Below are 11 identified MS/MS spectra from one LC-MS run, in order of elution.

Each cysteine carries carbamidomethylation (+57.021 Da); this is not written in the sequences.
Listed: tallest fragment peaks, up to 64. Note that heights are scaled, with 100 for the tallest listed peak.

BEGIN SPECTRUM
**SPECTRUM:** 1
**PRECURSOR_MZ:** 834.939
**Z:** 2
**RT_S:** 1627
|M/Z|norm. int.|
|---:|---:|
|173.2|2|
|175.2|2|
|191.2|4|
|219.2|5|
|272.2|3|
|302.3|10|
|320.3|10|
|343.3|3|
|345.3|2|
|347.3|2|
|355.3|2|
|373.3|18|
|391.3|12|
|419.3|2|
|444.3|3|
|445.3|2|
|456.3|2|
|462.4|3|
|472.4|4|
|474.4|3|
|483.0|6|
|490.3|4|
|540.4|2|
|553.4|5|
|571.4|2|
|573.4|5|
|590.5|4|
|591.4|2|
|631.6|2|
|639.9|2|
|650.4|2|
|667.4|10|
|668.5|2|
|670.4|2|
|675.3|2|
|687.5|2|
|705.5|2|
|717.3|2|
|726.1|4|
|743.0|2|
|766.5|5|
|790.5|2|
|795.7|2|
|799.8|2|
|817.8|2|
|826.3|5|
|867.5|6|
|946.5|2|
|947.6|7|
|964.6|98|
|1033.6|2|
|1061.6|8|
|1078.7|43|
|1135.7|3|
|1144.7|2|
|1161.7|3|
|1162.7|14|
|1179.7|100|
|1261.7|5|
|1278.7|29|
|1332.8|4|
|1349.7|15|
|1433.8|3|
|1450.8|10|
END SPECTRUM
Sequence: AFTAVTNPTVNSYKR (confidence 99%)
Ions assigned:
m/z 175.2: y1
m/z 191.2: a2
m/z 219.2: b2
m/z 302.3: b3-H2O
m/z 320.3: b3
m/z 373.3: b4-H2O
m/z 391.3: b4
m/z 462.4: a5
m/z 472.4: b5-H2O
m/z 483.0: y8²⁺
m/z 490.3: b5
m/z 553.4: y4
m/z 573.4: b6-H2O
m/z 590.5: y10²⁺
m/z 639.9: y11²⁺
m/z 667.4: y5
m/z 668.5: y5 13C
m/z 687.5: b7-H2O
m/z 705.5: b7
m/z 726.1: y13²⁺
m/z 766.5: y6
m/z 790.5: y14-H2O²⁺
m/z 867.5: y7
m/z 946.5: y8-H2O
m/z 947.6: y8-NH3
m/z 964.6: y8
m/z 1061.6: y9-NH3
m/z 1078.7: y9
m/z 1161.7: y10-H2O
m/z 1162.7: y10-NH3
m/z 1179.7: y10
m/z 1261.7: y11-NH3
m/z 1278.7: y11
m/z 1332.8: y12-NH3
m/z 1349.7: y12
m/z 1433.8: y13-NH3
m/z 1450.8: y13

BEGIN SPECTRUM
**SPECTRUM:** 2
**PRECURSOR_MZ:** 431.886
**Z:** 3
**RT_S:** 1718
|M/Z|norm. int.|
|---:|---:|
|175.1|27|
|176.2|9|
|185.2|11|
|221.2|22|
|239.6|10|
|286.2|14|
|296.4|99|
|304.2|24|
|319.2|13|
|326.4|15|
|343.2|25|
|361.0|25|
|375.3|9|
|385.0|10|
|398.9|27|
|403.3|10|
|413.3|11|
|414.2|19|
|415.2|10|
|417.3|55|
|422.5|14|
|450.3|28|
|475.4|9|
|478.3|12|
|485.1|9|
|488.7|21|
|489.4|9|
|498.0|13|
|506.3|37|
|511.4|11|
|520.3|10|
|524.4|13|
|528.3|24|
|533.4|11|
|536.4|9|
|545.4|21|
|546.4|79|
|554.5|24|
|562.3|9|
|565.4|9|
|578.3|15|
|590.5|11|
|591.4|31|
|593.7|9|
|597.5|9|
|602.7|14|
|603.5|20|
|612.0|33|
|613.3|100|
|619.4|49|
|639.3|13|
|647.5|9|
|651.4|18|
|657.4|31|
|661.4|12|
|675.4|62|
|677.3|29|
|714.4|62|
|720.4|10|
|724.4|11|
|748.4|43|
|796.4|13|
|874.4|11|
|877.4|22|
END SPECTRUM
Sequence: ADRYLEELER (confidence 99%)
Ions assigned:
m/z 175.1: y1
m/z 286.2: y2-H2O
m/z 304.2: y2
m/z 343.2: b3
m/z 417.3: y3
m/z 478.3: a4
m/z 506.3: b4
m/z 528.3: y4-H2O
m/z 546.4: y4
m/z 554.5: y8²⁺
m/z 612.0: y9²⁺
m/z 619.4: b5
m/z 675.4: y5
m/z 748.4: b6
m/z 877.4: b7

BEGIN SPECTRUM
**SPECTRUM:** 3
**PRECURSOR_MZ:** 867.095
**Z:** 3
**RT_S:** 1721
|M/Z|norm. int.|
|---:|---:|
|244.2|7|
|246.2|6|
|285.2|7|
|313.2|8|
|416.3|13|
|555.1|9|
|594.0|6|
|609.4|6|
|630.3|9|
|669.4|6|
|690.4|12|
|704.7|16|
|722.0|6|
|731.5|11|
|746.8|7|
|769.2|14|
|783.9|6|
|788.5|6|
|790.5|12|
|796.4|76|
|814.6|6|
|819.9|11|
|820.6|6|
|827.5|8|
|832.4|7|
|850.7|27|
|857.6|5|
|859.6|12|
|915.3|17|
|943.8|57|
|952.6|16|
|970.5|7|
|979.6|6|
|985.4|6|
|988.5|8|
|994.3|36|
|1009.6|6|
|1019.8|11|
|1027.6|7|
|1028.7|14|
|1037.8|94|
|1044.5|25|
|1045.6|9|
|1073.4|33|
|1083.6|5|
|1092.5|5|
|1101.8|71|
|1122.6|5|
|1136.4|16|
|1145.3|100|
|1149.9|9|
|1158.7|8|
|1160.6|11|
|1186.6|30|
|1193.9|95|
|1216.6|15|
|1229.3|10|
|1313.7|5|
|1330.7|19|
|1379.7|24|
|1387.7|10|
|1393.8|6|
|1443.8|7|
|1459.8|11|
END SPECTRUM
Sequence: AAAPSGASTGEYEAVERPPGEAIAAAR (confidence 98%)
Ions assigned:
m/z 246.2: y2
m/z 555.1: y11²⁺ or y6-NH3
m/z 704.7: y14²⁺
m/z 769.2: y15²⁺
m/z 796.4: y24³⁺
m/z 819.9: y25³⁺
m/z 850.7: y16²⁺
m/z 915.3: y17²⁺
m/z 943.8: y18²⁺
m/z 952.6: y10
m/z 994.3: y19²⁺
m/z 1028.7: y20-H2O²⁺
m/z 1037.8: y20²⁺
m/z 1073.4: y21²⁺
m/z 1092.5: y22-H2O²⁺
m/z 1101.8: y22²⁺
m/z 1145.3: y23²⁺
m/z 1193.9: y24²⁺
m/z 1229.3: y25²⁺

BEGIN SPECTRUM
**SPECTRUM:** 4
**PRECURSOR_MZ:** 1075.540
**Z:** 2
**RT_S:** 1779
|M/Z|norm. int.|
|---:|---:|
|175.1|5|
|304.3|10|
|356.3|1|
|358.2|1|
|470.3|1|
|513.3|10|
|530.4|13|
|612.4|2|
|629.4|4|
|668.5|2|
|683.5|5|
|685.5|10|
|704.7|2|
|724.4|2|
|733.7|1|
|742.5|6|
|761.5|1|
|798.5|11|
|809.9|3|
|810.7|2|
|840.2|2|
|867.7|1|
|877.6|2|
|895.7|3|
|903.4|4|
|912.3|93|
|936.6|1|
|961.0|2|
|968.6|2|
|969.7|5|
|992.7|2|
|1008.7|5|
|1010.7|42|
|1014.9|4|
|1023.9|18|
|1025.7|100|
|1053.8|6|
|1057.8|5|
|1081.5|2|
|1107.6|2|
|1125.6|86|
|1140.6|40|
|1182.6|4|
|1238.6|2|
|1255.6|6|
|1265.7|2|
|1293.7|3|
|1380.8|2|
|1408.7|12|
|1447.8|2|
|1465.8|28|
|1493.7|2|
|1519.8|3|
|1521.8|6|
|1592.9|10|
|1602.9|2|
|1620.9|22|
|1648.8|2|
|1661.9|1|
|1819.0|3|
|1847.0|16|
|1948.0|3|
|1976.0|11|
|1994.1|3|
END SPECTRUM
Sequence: VLDGSGRPIDDGPEIVPEER (confidence 99%)
Ions assigned:
m/z 175.1: y1
m/z 304.3: y2
m/z 513.3: y4-NH3
m/z 530.4: y4
m/z 629.4: y5
m/z 668.5: b7-NH3
m/z 685.5: b7
m/z 724.4: y6-H2O
m/z 742.5: y6
m/z 840.2: y15²⁺
m/z 895.7: b9
m/z 912.3: y17²⁺
m/z 968.6: y8
m/z 969.7: y18²⁺
m/z 992.7: b10-H2O
m/z 1010.7: b10
m/z 1025.7: y9
m/z 1107.6: b11-H2O
m/z 1125.6: b11
m/z 1140.6: y10
m/z 1182.6: b12
m/z 1255.6: y11
m/z 1408.7: b14
m/z 1447.8: y13-H2O
m/z 1465.8: y13
m/z 1521.8: b15
m/z 1592.9: a16
m/z 1602.9: b16-H2O
m/z 1620.9: b16
m/z 1819.0: a18
m/z 1847.0: b18
m/z 1948.0: a19
m/z 1976.0: b19

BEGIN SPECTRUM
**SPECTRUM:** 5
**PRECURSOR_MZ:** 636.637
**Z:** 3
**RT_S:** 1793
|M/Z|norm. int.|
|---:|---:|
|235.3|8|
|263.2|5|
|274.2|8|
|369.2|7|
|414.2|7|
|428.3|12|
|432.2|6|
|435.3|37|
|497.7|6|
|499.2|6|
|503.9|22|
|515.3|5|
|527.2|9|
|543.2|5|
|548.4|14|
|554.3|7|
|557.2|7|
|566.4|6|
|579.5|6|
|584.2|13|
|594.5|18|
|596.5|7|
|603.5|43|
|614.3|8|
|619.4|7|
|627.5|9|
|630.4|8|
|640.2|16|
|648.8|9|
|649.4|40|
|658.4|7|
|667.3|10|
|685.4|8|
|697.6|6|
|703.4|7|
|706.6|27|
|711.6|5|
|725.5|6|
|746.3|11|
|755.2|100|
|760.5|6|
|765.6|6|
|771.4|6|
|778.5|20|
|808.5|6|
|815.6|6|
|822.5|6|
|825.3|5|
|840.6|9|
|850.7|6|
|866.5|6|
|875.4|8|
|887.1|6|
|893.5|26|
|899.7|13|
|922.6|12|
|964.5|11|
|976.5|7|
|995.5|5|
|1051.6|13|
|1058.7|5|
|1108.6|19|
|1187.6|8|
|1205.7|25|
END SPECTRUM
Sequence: SADASLSAPGSADETIPYR (confidence 99%)
Ions assigned:
m/z 274.2: b3
m/z 414.2: b5-H2O
m/z 432.2: b5
m/z 435.3: y3
m/z 548.4: y4
m/z 594.5: y11-H2O²⁺
m/z 603.5: y11²⁺
m/z 614.3: b7-H2O
m/z 649.4: y5
m/z 685.4: b8-H2O
m/z 703.4: b8
m/z 760.5: y6-H2O
m/z 778.5: y6
m/z 866.5: y17-H2O²⁺
m/z 893.5: y7
m/z 964.5: y8
m/z 1051.6: y9
m/z 1108.6: y10
m/z 1187.6: y11-H2O
m/z 1205.7: y11

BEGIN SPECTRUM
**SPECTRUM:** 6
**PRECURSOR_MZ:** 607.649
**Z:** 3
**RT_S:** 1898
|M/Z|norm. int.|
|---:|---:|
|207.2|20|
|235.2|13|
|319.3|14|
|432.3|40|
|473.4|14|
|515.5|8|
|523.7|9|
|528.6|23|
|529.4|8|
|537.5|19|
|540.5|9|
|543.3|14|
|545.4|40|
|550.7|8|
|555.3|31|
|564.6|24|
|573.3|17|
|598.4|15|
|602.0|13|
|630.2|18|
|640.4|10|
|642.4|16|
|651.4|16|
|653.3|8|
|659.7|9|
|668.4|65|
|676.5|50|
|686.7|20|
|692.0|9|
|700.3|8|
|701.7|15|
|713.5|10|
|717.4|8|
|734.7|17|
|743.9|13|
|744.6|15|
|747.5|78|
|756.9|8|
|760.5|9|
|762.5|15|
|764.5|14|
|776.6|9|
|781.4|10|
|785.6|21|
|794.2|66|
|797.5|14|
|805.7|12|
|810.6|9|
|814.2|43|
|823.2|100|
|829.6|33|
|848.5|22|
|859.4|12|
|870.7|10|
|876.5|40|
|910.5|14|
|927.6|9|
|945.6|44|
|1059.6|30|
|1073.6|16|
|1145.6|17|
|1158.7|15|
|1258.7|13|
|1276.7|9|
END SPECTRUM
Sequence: YAGQDKVNPTAMILSGR (confidence 99%)
Ions assigned:
m/z 207.2: a2
m/z 235.2: b2
m/z 319.3: y3
m/z 432.3: y4
m/z 473.4: y9²⁺
m/z 545.4: y5
m/z 564.6: b11-H2O²⁺
m/z 573.3: b11²⁺
m/z 602.0: precursor-H2O³⁺
m/z 676.5: y6
m/z 686.7: b13-H2O²⁺
m/z 701.7: y13²⁺
m/z 747.5: y7
m/z 762.5: b7
m/z 794.2: y15²⁺
m/z 829.6: y16²⁺
m/z 848.5: y8
m/z 876.5: b8
m/z 927.6: y9-H2O
m/z 945.6: y9
m/z 1059.6: y10
m/z 1145.6: b11
m/z 1158.7: y11
m/z 1258.7: b12-H2O
m/z 1276.7: b12

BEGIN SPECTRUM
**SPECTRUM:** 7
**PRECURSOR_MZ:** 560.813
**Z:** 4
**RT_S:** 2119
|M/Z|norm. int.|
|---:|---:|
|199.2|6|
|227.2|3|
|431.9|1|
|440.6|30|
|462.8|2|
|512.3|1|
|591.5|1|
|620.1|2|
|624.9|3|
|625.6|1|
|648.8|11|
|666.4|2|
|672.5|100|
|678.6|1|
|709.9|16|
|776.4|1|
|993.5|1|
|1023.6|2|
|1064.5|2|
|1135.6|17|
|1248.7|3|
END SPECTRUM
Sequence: IIAATNRFDMLDPAILRPGR (confidence 90%)
Ions assigned:
m/z 199.2: a2
m/z 227.2: b2
m/z 440.6: y8²⁺
m/z 620.1: y11²⁺
m/z 624.9: y16³⁺
m/z 648.8: y17³⁺
m/z 672.5: b12-H2O²⁺ or y18³⁺
m/z 709.9: y19³⁺

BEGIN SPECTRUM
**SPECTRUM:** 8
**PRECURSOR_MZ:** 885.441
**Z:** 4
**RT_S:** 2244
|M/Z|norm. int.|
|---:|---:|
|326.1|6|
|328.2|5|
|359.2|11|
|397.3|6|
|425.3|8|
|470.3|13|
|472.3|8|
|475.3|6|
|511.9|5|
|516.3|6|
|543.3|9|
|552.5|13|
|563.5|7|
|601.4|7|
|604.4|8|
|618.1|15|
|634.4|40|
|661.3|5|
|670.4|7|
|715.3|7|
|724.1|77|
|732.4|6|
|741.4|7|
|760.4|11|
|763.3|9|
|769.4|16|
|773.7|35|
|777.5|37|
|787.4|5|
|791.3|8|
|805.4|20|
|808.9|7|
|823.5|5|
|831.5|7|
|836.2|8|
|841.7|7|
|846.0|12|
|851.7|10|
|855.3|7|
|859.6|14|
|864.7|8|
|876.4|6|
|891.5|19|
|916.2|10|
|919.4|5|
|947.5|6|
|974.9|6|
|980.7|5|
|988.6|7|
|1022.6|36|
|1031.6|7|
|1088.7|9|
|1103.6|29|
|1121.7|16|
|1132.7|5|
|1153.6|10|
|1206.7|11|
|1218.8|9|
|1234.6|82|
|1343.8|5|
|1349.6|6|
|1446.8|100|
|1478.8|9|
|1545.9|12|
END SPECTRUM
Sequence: GVVGHLAPQEDMPFTEEGVVPDLVMNPHALPSR (confidence 99%)
Ions assigned:
m/z 359.2: y3
m/z 472.3: y4
m/z 511.9: y9²⁺
m/z 543.3: y5
m/z 552.5: b11²⁺
m/z 563.5: b6
m/z 618.1: b12²⁺ or y11²⁺
m/z 634.4: b7
m/z 724.1: y13²⁺
m/z 760.4: y7-NH3
m/z 769.4: y21³⁺
m/z 773.7: y14²⁺
m/z 777.5: y7
m/z 846.0: b16-H2O²⁺
m/z 851.7: y16²⁺
m/z 859.6: b9
m/z 891.5: y8
m/z 916.2: y17²⁺
m/z 919.4: b17²⁺
m/z 980.7: y18²⁺
m/z 1022.6: y9
m/z 1103.6: b11
m/z 1121.7: y10
m/z 1206.7: a12
m/z 1218.8: y22²⁺
m/z 1234.6: b12 or y11
m/z 1446.8: y13
m/z 1478.8: b14
m/z 1545.9: y14

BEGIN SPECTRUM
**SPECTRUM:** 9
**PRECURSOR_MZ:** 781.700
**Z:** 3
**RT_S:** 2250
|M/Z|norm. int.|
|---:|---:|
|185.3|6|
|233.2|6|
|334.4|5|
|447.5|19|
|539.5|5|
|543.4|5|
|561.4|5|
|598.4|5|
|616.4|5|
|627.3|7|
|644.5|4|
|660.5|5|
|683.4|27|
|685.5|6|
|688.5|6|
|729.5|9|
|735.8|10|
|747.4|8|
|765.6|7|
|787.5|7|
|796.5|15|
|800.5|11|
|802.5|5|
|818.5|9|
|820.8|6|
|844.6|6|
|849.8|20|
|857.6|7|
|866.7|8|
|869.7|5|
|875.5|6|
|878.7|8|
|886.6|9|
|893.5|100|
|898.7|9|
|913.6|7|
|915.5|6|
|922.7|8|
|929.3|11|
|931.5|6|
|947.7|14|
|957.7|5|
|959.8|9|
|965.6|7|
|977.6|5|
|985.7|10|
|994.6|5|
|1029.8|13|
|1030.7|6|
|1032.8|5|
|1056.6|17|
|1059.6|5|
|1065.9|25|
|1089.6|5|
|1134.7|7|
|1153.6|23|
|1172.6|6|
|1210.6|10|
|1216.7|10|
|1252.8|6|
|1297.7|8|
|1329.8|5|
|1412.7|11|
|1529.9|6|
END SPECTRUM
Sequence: LSQMTWAIDSGPYPLGSCTMK (confidence 99%)
Ions assigned:
m/z 447.5: y8²⁺
m/z 539.5: y4
m/z 543.4: b5-H2O
m/z 561.4: b5
m/z 644.5: b12²⁺
m/z 683.4: y6
m/z 747.4: b6
m/z 765.6: b14-H2O²⁺
m/z 796.5: y7
m/z 800.5: b7-H2O
m/z 818.5: b7
m/z 875.5: y8-H2O
m/z 893.5: y8
m/z 913.6: b8-H2O
m/z 931.5: b8
m/z 1056.6: y9
m/z 1153.6: y10
m/z 1172.6: b11-H2O
m/z 1210.6: y11
m/z 1297.7: y12
m/z 1412.7: y13
m/z 1529.9: b14-H2O

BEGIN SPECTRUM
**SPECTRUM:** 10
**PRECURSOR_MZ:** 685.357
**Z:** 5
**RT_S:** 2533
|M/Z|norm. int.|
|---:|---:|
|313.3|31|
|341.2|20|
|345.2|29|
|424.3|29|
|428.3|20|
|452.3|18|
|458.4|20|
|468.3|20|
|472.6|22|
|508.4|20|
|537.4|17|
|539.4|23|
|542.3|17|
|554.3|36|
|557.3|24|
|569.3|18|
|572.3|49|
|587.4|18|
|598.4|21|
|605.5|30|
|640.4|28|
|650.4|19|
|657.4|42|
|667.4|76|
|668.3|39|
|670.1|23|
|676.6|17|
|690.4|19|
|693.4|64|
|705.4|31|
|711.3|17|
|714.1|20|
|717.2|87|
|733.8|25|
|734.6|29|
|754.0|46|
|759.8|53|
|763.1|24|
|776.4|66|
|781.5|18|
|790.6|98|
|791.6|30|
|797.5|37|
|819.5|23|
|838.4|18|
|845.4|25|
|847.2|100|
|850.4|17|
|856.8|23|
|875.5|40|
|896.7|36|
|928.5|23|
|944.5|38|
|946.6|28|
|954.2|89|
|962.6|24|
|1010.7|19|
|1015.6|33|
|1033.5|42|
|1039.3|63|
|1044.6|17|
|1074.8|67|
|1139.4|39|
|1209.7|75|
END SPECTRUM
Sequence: FHEQYAVSALEAGLDVLLEKPLAHTVESAER (confidence 99%)
Ions assigned:
m/z 542.3: b4
m/z 598.4: y16³⁺
m/z 605.5: y11²⁺
m/z 690.4: y6
m/z 705.4: b5
m/z 717.2: y20³⁺
m/z 759.8: y21³⁺
m/z 776.4: b6
m/z 790.6: y14²⁺
m/z 797.5: y22³⁺
m/z 847.2: y15²⁺
m/z 850.4: y24³⁺
m/z 875.5: b7
m/z 896.7: y16²⁺
m/z 928.5: y8
m/z 944.5: b8-H2O
m/z 954.2: y17²⁺
m/z 962.6: b8
m/z 1010.7: y18²⁺
m/z 1015.6: b9-H2O
m/z 1033.5: b9
m/z 1039.3: y19²⁺
m/z 1074.8: y20²⁺
m/z 1139.4: y21²⁺
m/z 1209.7: y11

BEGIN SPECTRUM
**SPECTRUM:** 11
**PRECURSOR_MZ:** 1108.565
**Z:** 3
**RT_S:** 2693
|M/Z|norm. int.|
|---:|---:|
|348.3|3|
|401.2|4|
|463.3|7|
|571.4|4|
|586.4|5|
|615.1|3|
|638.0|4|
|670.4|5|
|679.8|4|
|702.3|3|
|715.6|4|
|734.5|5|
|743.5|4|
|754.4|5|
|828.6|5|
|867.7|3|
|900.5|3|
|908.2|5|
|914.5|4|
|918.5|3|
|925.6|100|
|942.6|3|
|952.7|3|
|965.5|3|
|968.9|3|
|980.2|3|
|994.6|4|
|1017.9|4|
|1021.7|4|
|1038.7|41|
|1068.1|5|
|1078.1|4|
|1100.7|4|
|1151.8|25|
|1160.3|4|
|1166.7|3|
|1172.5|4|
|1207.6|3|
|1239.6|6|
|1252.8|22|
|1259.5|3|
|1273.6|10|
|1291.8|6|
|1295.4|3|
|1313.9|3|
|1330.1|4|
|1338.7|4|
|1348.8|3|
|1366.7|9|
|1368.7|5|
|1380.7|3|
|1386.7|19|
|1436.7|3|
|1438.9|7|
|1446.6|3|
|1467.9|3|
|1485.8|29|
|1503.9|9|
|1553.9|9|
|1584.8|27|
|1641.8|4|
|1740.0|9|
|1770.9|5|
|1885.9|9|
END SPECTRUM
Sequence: FAETAAEEADHTIVVGEDWTIIPLENLIAR (confidence 99%)
Ions assigned:
m/z 348.3: b3
m/z 463.3: y8²⁺
m/z 586.4: y5
m/z 702.3: b7-H2O
m/z 715.6: y6
m/z 743.5: b14²⁺
m/z 828.6: y7
m/z 925.6: y8
m/z 1021.7: y9-NH3
m/z 1038.7: y9
m/z 1078.1: b20-H2O²⁺
m/z 1151.8: y10
m/z 1172.5: b11
m/z 1252.8: y11
m/z 1273.6: b12
m/z 1366.7: y24²⁺
m/z 1368.7: b13-H2O
m/z 1386.7: b13
m/z 1485.8: b14
m/z 1553.9: y13
m/z 1584.8: b15
m/z 1641.8: b16
m/z 1740.0: y15
m/z 1770.9: b17
m/z 1885.9: b18

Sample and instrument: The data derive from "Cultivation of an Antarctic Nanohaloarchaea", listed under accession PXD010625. Conditions of this sample: run type: fraction series; organism: Candidatus Nanohaloarchaeum antarcticus with Halorubrum lacusprofundi (enrichment co-culture); material: cells (whole cell protein extract); extract: SDS-PAGE gel slice, in-gel trypsin digest; fraction: gel slice 52-95 kDa. Proteins were digested with trypsin. Recorded on Orbitrap Fusion Lumos. Fragments were measured at unit resolution, so match them within 0.5 m/z.